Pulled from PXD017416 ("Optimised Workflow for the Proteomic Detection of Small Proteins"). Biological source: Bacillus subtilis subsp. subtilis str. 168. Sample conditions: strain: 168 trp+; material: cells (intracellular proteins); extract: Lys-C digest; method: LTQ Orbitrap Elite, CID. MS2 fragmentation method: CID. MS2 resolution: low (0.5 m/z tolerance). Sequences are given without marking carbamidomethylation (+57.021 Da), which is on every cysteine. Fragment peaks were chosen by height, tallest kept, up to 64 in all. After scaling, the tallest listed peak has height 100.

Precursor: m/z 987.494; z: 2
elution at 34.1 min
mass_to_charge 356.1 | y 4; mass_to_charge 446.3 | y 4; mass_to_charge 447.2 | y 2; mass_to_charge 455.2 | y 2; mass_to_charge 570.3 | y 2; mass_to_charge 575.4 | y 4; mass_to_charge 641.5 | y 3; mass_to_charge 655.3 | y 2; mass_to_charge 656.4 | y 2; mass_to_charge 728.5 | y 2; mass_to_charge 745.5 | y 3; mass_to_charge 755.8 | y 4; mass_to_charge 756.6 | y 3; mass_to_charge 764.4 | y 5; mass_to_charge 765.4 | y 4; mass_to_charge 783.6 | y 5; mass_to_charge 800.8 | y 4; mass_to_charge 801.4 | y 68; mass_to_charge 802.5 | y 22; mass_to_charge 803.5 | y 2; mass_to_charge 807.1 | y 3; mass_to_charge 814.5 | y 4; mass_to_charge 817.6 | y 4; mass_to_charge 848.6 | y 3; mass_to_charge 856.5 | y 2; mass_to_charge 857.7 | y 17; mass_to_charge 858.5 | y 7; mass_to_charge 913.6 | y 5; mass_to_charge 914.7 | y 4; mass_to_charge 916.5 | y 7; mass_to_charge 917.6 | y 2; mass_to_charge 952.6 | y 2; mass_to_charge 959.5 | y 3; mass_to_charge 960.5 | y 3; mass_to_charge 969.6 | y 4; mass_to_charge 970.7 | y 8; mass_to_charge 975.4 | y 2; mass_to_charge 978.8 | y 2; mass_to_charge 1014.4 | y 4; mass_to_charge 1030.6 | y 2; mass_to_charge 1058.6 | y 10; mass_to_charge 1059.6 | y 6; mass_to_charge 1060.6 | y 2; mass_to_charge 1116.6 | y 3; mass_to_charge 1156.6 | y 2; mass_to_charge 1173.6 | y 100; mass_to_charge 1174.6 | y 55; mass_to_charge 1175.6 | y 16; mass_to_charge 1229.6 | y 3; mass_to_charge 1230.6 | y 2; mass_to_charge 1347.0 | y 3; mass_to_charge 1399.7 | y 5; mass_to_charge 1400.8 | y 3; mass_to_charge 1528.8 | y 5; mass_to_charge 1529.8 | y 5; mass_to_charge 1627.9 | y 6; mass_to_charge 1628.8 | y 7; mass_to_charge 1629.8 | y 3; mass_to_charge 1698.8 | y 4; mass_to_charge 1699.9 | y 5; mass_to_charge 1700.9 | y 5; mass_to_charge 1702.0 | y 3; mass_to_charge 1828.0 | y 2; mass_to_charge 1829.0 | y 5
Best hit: METGVARITVDPEEVAEK
How sure: 99%
Modified residues: none
Elemental formula: C83H140N22O31S
Calculated mass: 1972.9776 Da
Intensity explained: 74%
Bonds covered: 12 of 17
Peptide ends: one end was not made by the enzyme
Peak labels:
- 446.3: y4
- 575.4: y5
- 801.4: y7
- 916.5: y8
- 1116.6: y10
- 1229.6: y11
- 807.1: y15^2+
- 857.7: y16^2+
- 745.5: b7
- 858.5: b8
- 959.5: b9
- 1058.6: b10
- 1173.6: b11
- 1399.7: b13
- 1528.8: b14
- 1627.9: b15
- 1698.8: b16
- 1828.0: b17
- 728.5: b7-17
- 1156.6: b11-17
- 1030.6: a10
- 802.5: y7 13C
- 917.6: y8 13C
- 1059.6: b10 13C
- 1174.6: b11 13C
- 1230.6: y11 13C
- 1400.8: b13 13C
- 1529.8: b14 13C
- 1628.8: b15 13C
- 1699.9: b16 13C